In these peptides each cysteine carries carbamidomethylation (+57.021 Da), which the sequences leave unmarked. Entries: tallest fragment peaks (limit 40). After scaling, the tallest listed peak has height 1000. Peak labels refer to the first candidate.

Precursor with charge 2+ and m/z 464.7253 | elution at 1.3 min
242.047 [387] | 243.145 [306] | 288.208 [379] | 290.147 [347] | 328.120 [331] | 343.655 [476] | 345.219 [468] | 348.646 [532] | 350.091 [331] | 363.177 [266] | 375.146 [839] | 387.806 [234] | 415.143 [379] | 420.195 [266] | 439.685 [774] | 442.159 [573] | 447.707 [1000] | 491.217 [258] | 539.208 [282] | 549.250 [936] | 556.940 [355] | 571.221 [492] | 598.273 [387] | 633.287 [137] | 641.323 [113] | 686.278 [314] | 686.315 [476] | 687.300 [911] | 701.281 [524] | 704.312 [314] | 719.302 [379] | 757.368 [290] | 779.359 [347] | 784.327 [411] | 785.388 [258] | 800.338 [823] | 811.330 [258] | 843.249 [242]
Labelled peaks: 290.147 y2 | 549.250 y4 | 686.315 y5 | 343.655 y5 2+ | 800.338 y6 | 243.145 b2 | 363.177 b3-NH3
Leading candidate: KNHCVDR (prob. 98%)
Modifications: only the fixed ones
Formula: C36H61N15O12S
Monoisotopic mass: 927.4345 Da
Intensity explained: 22%
Taxon: Caulobacter vibrioides
Neutral mass: 927.436 Da

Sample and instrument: The sample material stems from Caulobacter vibrioides NA1000. Experimental condition: strain: NA1000; material: whole cells. Digestion was done with trypsin. MS used: timsTOF Pro.